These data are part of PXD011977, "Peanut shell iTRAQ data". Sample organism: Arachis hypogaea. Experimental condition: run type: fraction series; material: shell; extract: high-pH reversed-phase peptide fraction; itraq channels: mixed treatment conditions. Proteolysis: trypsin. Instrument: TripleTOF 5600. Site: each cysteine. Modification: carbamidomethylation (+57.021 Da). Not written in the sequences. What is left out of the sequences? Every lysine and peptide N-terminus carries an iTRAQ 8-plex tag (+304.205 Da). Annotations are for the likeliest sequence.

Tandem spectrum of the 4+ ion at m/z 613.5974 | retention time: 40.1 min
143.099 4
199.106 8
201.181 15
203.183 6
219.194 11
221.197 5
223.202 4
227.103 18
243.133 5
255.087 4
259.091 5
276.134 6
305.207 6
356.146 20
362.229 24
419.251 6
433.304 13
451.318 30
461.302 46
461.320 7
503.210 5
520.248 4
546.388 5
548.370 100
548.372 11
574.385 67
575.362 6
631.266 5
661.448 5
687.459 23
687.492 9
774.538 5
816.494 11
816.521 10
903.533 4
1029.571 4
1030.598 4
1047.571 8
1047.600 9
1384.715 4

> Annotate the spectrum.
| m/z | ion |
|---|---|
| 451.318 | y1 +K |
| 548.372 | y2 +P |
| 661.448 | y3 +L |
| 774.538 | y4 +L |
| 362.229 | b1 +G |
| 461.302 | b2 +V |
| 574.385 | b3 +L |
| 687.459 | b4 +L |
| 816.521 | b5 +E |
| 903.533 | b6 +S |
| 1047.600 | b8 +GS |
| 1029.571 | b8-H2O |
| 1384.715 | b11-H2O |
| 433.304 | a2 |
| 546.388 | a3 |
| 199.106 | internal PE-CO |
| 227.103 | internal PE |
| 243.133 | internal LE |
| 259.091 | internal EE |
| 276.134 | internal FQ |
| 356.146 | internal PEE |
| 503.210 | internal PEEF |
| 631.266 | internal PEEFQ |

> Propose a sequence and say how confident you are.
GVLLESGSPEEFQLLPK [firm]

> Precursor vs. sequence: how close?
Against the calculated m/z of 613.6043, the error is -11.3 ppm.

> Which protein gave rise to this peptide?
monodehydroascorbate reductase (NADH) (Ahy_B03g064228, A0A444ZZ66), residues 445 to 461 (shared; other genes: 1).

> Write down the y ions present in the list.
y1, y2, y3 and y4.